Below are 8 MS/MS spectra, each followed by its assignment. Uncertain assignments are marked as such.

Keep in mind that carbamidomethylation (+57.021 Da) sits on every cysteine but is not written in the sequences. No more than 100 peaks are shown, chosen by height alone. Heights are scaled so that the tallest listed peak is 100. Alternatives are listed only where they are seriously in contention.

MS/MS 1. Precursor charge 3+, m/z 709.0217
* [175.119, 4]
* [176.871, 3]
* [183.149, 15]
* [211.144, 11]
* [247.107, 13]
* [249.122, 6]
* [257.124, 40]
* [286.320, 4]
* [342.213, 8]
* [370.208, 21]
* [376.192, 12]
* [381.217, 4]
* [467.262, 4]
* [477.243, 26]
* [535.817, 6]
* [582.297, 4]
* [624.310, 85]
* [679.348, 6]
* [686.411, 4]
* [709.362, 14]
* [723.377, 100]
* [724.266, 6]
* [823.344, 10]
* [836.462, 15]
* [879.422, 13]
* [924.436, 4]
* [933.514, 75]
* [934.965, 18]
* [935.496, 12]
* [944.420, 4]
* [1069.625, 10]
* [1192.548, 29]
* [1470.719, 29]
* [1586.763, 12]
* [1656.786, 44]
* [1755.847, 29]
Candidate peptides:
#1 GAQLVADGLETDPIVFTSNR plus a sodium ion in place of a proton (+21.982 Da), site not determined (0.90)
Precursor neutral mass: 2124.043 Da
Fragment matches: 175.119 y1; 183.149 int. PI-CO; 211.144 int. PI; 249.122 int. FT; 257.124 b3; 342.213 a4; 370.208 b4; 376.192 y3; 467.262 y8²⁺; 477.243 y4; 624.310 y5; 723.377 y6; 836.462 y7; 933.514 y8; 934.965 y17²⁺; 1192.548 b12; 1470.719 y13; 1656.786 y15; 1755.847 y16

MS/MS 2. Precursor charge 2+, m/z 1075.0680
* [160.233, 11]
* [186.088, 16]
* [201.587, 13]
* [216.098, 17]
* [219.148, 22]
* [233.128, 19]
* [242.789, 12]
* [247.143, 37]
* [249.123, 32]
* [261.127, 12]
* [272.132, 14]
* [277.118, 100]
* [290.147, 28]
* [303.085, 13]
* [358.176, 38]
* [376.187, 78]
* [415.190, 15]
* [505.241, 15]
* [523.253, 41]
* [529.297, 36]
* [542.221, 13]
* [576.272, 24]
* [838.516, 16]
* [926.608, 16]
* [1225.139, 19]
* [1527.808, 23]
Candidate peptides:
#1 EFVFVNNGTKPLIITNAQGS (0.60)
Precursor neutral mass: 2148.121 Da
Fragment matches: 186.088 int. NA; 216.098 int. TN; 219.148 int. FV-CO; 247.143 int. FV; 249.123 a2; 277.118 b2; 358.176 b3-H2O; 376.187 b3; 505.241 b4-H2O; 523.253 b4; 1527.808 y15

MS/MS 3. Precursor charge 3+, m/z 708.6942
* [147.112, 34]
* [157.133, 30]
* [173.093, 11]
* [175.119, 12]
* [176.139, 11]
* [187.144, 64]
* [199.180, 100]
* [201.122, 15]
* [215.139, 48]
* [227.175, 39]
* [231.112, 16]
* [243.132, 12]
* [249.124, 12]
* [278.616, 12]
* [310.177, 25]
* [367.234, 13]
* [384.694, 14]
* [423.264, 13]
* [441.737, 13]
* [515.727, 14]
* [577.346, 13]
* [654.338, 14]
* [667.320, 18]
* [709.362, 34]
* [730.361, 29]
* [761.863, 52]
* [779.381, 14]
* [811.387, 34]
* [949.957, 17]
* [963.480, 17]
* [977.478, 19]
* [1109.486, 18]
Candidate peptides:
#1 LLEFVTAAGITHGM[Oxidation]DELYK (0.90)
Mods: oxidation on M14
Calculated mass: 2123.0609 Da
Share of listed intensity explained: 61%
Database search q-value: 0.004
Species: Aequorea victoria
Precursor neutral mass: 2123.061 Da
Fragment matches: 147.112 y1; 173.093 int. TA; 187.144 int. IT-CO; 199.180 a2; 201.122 int. VT; 215.139 int. IT; 227.175 b2; 243.132 int. LE; 310.177 y2; 423.264 y3; 667.320 y5; 761.863 y14²⁺; 811.387 y15²⁺; 1109.486 y9

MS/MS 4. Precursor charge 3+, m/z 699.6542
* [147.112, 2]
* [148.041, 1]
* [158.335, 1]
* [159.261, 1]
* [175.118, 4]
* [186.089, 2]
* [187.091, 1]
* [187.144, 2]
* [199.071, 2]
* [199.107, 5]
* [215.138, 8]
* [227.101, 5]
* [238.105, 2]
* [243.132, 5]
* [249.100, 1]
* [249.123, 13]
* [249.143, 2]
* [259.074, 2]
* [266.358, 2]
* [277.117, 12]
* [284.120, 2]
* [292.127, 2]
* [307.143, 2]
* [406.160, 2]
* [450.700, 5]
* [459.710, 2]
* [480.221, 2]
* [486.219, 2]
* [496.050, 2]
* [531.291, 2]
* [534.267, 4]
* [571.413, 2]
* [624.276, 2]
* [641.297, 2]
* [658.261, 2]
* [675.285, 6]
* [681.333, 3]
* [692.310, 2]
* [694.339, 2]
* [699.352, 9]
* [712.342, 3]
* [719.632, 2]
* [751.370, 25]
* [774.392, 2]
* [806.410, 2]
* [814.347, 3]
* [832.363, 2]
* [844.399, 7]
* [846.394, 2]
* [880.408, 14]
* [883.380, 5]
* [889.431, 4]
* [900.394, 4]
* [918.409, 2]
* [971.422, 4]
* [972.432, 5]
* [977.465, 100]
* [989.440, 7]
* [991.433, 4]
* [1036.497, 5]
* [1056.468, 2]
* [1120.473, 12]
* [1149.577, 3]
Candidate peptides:
#1 QHDFFK[Formyl]SAMPEGYVQER (0.90)
Mods: formylation on K6
Calculated mass: 2095.9422 Da
Share of listed intensity explained: 62%
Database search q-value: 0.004
Species: Aequorea victoria
Precursor neutral mass: 2095.941 Da
Fragment matches: 175.118 y1; 199.107 int. PE-CO; 227.101 int. PE; 249.100 b2-NH3; 284.120 int. PEG; 450.700 b7-H2O²⁺; 459.710 b7²⁺; 486.219 b8-H2O²⁺; 531.291 y4; 658.261 b5-NH3; 675.285 b5; 694.339 y5; 751.370 y6; 814.347 b6-NH3; 880.408 y7; 900.394 b7-H2O; 918.409 b7; 971.422 b8-H2O; 972.432 b8-NH3; 977.465 y8; 989.440 b8; 1120.473 b9

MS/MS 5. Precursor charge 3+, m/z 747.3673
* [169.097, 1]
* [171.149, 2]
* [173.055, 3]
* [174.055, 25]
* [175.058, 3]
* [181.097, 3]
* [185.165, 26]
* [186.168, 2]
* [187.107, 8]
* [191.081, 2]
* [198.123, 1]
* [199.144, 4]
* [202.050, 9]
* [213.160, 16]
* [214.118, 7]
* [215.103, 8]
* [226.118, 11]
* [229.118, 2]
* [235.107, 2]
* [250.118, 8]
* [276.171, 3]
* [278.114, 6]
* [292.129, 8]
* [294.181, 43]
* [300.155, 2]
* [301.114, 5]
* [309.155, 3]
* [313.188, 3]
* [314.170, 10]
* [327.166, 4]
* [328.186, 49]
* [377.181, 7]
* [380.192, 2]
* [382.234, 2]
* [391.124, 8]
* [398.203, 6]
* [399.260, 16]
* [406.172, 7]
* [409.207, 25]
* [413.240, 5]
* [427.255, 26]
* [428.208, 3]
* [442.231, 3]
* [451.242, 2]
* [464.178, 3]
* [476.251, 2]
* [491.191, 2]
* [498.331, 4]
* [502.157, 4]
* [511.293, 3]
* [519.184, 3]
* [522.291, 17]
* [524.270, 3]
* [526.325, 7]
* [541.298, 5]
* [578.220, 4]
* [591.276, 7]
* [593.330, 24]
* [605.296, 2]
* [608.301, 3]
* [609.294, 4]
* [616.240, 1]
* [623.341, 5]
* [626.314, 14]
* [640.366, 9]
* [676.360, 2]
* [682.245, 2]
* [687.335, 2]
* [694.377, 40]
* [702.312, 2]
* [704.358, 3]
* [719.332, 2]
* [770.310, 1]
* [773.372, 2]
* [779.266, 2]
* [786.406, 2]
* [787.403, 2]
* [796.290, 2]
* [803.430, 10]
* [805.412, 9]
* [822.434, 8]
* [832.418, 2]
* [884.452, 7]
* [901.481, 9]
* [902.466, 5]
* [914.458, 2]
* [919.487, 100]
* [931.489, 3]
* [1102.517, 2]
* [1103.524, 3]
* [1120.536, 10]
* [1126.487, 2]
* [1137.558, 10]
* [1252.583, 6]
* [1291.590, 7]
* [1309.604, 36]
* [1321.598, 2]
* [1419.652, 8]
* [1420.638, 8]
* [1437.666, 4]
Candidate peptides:
#1 VLDVVNYQGDW[Dioxidation]PQTAIDFK (0.90)
Mods: dioxidation on W11
Calculated mass: 2239.0797 Da
Share of listed intensity explained: 83%
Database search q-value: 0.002
Precursor neutral mass: 2239.080 Da
Fragment matches: 171.149 int. VV-CO; 173.055 int. GD; 185.165 a2; 186.168 a2+i; 187.107 int. DV-CO; 198.123 int. PQ-CO; 199.144 int. VV; 213.160 b2; 214.118 int. VN; 215.103 int. DV; 226.118 int. PQ; 229.118 int. LD; 250.118 int. NY-CO; 276.171 y2-H2O; 278.114 int. NY; 292.129 int. YQ; 294.181 y2; 300.155 int. AID; 301.114 int. QGD; 309.155 int. PQT-H2O; 313.188 int. VVN; 314.170 int. DVV; 327.166 int. PQT; 328.186 b3; 377.181 int. VNY; 391.124 int. GDW[Dioxidation]; 398.203 int. PQTA; 399.260 a4; 406.172 int. NYQ; 409.207 y3; 427.255 b4; 451.242 y8-H2O²⁺; 464.178 int. YQGD; 476.251 int. VVNY; 498.331 a5; 519.184 int. QGDW[Dioxidation]; 522.291 y4; 526.325 b5; 593.330 y5; 623.341 b6-NH3; 626.314 int. PQTAID; 640.366 b6; 676.360 y6-H2O; 694.377 y6; 719.332 y12²⁺; 786.406 b7-NH3; 803.430 b7; 805.412 y7-NH3; 822.434 y7; 901.481 y8-H2O; 902.466 y8-NH3; 914.458 b8-NH3; 919.487 y8; 931.489 b8; 1120.536 y9-NH3; 1137.558 y9; 1252.583 y10; 1291.590 y11-H2O; 1309.604 y11; 1321.598 b11; 1419.652 y12-H2O; 1437.666 y12

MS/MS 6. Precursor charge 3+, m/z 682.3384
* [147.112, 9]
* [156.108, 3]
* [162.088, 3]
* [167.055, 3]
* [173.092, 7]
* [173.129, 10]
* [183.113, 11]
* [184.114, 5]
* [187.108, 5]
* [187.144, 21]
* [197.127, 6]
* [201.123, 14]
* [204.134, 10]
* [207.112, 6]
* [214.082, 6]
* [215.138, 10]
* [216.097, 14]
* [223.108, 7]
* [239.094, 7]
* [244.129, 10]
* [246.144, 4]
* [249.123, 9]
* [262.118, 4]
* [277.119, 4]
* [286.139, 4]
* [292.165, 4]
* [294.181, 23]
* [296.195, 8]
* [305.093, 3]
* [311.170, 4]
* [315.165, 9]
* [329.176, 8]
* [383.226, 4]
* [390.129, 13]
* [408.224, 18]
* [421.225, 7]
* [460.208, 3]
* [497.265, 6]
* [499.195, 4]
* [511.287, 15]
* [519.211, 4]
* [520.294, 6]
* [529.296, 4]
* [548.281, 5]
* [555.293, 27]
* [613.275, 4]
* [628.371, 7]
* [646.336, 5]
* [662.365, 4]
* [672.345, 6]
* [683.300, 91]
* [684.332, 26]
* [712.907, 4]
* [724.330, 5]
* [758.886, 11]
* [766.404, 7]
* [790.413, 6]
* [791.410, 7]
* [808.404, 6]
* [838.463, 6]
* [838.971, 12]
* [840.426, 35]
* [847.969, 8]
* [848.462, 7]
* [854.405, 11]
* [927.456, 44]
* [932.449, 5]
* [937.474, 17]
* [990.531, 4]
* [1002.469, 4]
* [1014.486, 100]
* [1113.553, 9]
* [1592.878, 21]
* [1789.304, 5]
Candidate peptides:
#1 VTISQVSGCVSSK[Formyl]EFNFK (0.90)
Mods: formylation on K13
Calculated mass: 2043.9935 Da
Share of listed intensity explained: 56%
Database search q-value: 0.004
Species: Flavobacterium johnsoniae
Precursor neutral mass: 2043.993 Da
Fragment matches: 147.112 y1; 173.129 a2; 183.113 b2-H2O; 187.108 int. VS; 187.144 int. TI-CO; 197.127 int. TI-H2O; 201.123 b2; 215.138 int. TI; 216.097 int. SQ; 244.129 int. SK[Formyl]; 249.123 int. EF-CO; 262.118 int. FN; 277.119 int. EF; 286.139 int. K[Formyl]E; 294.181 y2; 296.195 b3-H2O; 305.093 int. SGC; 315.165 int. SQV; 383.226 b4-H2O; 408.224 y3; 511.287 b5-H2O; 529.296 b5; 548.281 y9-H2O²⁺; 555.293 y4; 628.371 b6; 684.332 y5; 840.426 y6; 927.456 y7; 932.449 b9; 1014.486 y8; 1113.553 y9

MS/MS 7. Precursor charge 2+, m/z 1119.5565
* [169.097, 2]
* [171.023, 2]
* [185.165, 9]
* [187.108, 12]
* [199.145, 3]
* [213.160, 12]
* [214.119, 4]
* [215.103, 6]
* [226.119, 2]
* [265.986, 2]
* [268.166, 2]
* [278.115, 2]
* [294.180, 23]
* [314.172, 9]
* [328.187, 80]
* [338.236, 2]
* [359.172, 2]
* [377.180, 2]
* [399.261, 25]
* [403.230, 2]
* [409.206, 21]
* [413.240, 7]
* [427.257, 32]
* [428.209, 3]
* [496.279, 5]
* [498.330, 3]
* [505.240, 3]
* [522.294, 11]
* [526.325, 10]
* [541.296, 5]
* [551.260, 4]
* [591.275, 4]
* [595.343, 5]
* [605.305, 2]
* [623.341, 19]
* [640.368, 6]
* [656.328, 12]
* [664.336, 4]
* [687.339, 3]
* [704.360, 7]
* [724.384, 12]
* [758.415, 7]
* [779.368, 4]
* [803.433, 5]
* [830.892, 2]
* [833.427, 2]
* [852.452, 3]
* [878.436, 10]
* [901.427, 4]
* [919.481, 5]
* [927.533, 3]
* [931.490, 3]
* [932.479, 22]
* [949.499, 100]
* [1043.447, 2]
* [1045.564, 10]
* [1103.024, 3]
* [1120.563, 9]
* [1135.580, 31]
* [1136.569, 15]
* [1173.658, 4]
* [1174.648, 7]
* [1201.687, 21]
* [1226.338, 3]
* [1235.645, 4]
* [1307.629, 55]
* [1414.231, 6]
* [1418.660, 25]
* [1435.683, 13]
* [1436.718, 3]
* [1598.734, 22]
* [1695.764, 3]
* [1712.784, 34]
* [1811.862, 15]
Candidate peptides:
#1 VLDVVNYQGDWPQTTIDFK (0.75)
Precursor neutral mass: 2237.098 Da
Fragment matches: 185.165 a2; 187.108 int. DV-CO; 199.145 int. VV; 213.160 b2; 214.119 int. VN; 215.103 int. DV; 226.119 int. PQ; 278.115 int. NY; 294.180 y2; 314.172 int. DVV; 328.187 b3; 377.180 int. VNY; 399.261 a4; 409.206 y3; 427.257 b4; 498.330 a5; 505.240 int. VNYQ; 522.294 y4; 526.325 b5; 541.296 int. PQTTI; 623.341 y5; 640.368 b6; 656.328 int. PQTTID; 724.384 y6; 803.433 b7; 852.452 y7; 931.490 b8; 932.479 y8-NH3; 949.499 y8; 1135.580 y9; 1307.629 y11; 1418.660 y12-NH3; 1435.683 y12; 1598.734 y13; 1695.764 y14-NH3; 1712.784 y14; 1811.862 y15

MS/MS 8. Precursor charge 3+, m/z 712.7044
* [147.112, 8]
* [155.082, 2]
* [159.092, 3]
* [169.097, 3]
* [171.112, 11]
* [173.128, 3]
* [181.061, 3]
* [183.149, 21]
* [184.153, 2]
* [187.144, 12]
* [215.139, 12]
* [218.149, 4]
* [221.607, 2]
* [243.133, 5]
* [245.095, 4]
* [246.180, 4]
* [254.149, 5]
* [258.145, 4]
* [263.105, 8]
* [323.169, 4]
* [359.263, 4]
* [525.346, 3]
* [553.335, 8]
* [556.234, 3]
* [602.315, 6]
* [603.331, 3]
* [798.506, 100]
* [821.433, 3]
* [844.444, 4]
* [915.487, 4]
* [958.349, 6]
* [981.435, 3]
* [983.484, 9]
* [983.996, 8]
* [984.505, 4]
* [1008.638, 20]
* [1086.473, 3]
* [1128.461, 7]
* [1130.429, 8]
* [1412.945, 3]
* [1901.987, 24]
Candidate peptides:
#1 AVSGTVSDNAGM[Oxidation]PLPGVSVLVK + a sodium ion in place of a proton (+21.982 Da) (site open) (0.40)
Precursor neutral mass: 2135.091 Da
Fragment matches: 147.112 y1; 155.082 int. PG; 171.112 b2; 245.095 int. M[Oxidation]P; 246.180 y2; 254.149 int. PGV; 258.145 b3; 359.263 y3; 553.335 int. PGVSVL; 602.315 b7; 798.506 y8; 981.435 b11; 983.484 y20²⁺; 1008.638 y10; 1128.461 b12; 1901.987 y20-CH4SO

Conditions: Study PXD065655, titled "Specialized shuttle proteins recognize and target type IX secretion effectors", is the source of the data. The sample material stems from Flavobacterium johnsoniae. Proteolysis was carried out with trypsin. Note that the instrument was Q Exactive Plus. Note that fragments of known charge are reported as if singly charged.